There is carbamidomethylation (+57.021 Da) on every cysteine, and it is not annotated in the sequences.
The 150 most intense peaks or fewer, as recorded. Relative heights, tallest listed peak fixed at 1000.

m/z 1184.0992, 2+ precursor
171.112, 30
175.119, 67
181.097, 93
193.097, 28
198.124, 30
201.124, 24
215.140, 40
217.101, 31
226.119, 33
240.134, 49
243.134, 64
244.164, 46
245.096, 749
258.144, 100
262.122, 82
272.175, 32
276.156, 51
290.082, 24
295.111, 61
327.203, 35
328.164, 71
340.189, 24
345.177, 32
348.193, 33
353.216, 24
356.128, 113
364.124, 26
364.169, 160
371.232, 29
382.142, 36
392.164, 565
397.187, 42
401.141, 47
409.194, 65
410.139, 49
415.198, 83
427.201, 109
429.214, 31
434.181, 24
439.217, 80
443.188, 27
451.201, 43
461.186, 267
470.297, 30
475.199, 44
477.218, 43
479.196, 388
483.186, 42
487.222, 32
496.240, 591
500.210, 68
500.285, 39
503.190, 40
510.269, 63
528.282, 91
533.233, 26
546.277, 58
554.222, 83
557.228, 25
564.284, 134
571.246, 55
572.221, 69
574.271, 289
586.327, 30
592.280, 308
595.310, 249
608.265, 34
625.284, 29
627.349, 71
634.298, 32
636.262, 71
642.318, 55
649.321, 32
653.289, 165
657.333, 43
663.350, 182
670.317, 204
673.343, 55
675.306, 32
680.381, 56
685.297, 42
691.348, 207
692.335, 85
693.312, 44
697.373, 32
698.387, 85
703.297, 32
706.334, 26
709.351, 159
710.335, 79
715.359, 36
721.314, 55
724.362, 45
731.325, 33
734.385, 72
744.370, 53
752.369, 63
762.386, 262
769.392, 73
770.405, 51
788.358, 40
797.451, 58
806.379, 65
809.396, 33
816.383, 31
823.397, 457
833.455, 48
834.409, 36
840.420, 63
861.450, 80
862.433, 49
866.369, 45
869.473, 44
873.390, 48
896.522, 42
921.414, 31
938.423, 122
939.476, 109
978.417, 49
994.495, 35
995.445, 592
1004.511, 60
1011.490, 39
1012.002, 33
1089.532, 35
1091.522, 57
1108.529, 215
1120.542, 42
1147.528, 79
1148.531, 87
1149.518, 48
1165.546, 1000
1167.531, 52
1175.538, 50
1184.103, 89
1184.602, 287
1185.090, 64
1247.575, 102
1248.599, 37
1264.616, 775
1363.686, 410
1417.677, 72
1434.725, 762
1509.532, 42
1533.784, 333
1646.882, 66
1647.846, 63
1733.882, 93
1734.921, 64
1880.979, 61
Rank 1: LEPM(+15.99)FSLVAVVGLGDNNVGYEK
How sure: 99%
PTMs: oxidation on M4 | Share of listed intensity explained: 61% | Bond coverage: 19 of 21 | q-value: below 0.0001 | Observed mass: 2366.184 Da
Fragment matches: 276.156 y2, 439.217 y3, 496.240 y4, 595.310 y5, 709.351 y6, 823.397 y7, 938.423 y8, 995.445 y9, 1108.529 y10, 1165.546 y11, 1264.616 y12, 1363.686 y13, 1434.725 y14, 1533.784 y15, 1646.882 y16, 1880.979 y18, 243.134 b2, 340.189 b3, 487.222 b4, 634.298 b5, 721.314 b6, 834.409 b7, 1004.511 b9, 258.144 y2-H2O, 691.348 y6-H2O, 978.417 y9-NH3, 1147.528 y11-H2O, 1148.531 y11-NH3, 574.271 y11-H2O++, 1247.575 y12-NH3, 673.343 y13-H2O++, 770.405 b7-CH4SO, 869.473 b8-CH4SO, 215.140 a2, 1184.103 precursor++, 171.112 internal VA, 201.124 internal SL, 217.101 internal PM(+15.99)-CO, 245.096 internal PM(+15.99), 295.111 internal M(+15.99)F, 327.203 internal AVVG, 328.164 internal NNV, 348.193 internal FSL, 371.232 internal SLVA, 382.142 internal M(+15.99)FS, 392.164 internal PM(+15.99)F, 401.141 internal GDNN, 443.188 internal DNNV, 479.196 internal PM(+15.99)FS, 592.280 internal PM(+15.99)FSL

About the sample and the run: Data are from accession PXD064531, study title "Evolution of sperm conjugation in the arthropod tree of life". The sample: organism: Cuerna striata; material: spermatostyles (pooled from several males); extract: SDS-PAGE gel slice, in-gel tryptic digest; fraction: gel slice 2. The proteins were cleaved with trypsin. Analysis was carried out on Orbitrap Fusion Lumos.